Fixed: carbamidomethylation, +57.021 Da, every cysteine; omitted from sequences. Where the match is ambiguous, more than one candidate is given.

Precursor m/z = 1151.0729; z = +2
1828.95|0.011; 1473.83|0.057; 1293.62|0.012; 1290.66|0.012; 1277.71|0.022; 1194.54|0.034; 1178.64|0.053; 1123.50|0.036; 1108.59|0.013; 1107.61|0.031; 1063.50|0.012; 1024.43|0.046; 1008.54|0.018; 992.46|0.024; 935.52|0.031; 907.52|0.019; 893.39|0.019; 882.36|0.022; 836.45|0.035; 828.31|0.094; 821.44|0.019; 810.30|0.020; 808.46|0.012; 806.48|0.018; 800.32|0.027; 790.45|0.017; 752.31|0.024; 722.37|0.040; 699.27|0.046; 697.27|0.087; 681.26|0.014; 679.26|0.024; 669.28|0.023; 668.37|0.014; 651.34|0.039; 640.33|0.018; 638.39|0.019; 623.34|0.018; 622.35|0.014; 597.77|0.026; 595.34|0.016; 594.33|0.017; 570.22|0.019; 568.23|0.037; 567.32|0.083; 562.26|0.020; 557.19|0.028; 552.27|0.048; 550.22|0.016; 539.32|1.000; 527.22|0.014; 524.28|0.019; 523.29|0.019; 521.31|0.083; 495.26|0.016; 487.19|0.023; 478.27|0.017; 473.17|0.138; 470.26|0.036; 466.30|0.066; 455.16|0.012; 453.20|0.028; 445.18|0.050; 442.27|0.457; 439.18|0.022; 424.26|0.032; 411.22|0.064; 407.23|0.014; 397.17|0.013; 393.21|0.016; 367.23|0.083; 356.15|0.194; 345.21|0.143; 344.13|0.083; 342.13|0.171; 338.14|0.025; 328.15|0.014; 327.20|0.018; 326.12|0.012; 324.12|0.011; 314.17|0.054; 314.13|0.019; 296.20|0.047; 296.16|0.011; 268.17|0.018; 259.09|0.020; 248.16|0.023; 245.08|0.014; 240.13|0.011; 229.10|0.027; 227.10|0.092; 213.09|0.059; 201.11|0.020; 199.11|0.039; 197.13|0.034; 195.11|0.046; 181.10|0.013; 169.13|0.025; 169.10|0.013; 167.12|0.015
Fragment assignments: PP-CO internal = 167.12; PA internal = 169.10; PV-CO internal = 169.13; PT-H2O internal = 181.10; PP internal = 195.11; PV internal = 197.13; PT internal = 199.11; a2 = 201.11; PD internal = 213.09; EP internal = 227.10; b2 = 229.10; DE internal = 245.08; y2 = 248.16; EE internal = 259.09; PAV internal = 268.17; PPT internal = 296.16; PVV internal = 296.20; PDE-H2O internal = 324.12; b3-H2O = 326.12; y3-H2O = 327.20; EPE-H2O internal = 338.14; PDE internal = 342.13; b3 = 344.13; y3 = 345.21; EPE internal = 356.15; PVVA internal = 367.23; PPPT internal = 393.21; y4-H2O = 424.26; PDEP internal = 439.18; y4 = 442.27; a4 = 445.18; PEEP internal = 453.20; b4-H2O = 455.16; PVVAV internal = 466.30; b4 = 473.17; y5-H2O = 521.31; y5 = 539.32; PEEPV internal = 552.27; PDEPE internal = 568.23; b5 = 570.22; y6 = 638.39; PEEPVV internal = 651.34; b6-H2O = 681.26; PDEPEE internal = 697.27; b6 = 699.27; a7 = 800.32; y8 = 806.48; b7-H2O = 810.30; b7 = 828.31; y10 = 1008.54; b9 = 1024.43; y11 = 1107.61; b10 = 1123.50; y12 = 1178.64; b11 = 1194.54; y13 = 1277.71; b12 = 1293.62; y15 = 1473.83
Plausible peptides: {"MPDEPEEPVVAVSS[Formyl]PAVPPPTK": "50%", "MPDEPEEPVVAVS[Formyl]SPAVPPPTK": "40%"}
The fragments leave the site open.
Organism: Homo sapiens

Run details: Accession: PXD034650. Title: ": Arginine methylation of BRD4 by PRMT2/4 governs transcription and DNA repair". organism=Homo sapiens. Conditions of this sample: strain: HEK293T; material: Myc-BRD4 immunoprecipitate gel band; genotype: overexpression of Myc-BRD4. Digestion protease: trypsin. The fragmentation method was HCD, and the measurements were made on Orbitrap Fusion Lumos.